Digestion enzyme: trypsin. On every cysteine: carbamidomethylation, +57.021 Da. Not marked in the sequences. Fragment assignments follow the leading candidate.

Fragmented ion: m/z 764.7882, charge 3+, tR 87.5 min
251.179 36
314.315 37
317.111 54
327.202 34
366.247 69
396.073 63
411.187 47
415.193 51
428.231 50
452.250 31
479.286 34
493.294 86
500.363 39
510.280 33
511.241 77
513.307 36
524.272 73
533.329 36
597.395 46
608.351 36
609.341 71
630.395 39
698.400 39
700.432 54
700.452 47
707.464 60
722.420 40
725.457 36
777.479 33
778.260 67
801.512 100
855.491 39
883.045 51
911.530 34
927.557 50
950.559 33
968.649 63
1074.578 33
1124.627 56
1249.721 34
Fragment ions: 500.363: y4 | 700.432: y6 +AE | 927.557: y8 +QV | 883.045: y15^2+ | 415.193: b4
Candidate peptides:
1) VSNNLLELRNLVQVAELIVR, probability 90%
Molecular formula: C101H178N30O30
Monoisotopic mass: 2291.3325 Da
Error: +4.5 ppm
Matched intensity: 13%
Bonds covered: 5 of 19
Residues the ladder does not order: V1-N4, L6-V12, Q13-V14, A15-E16, L17-R20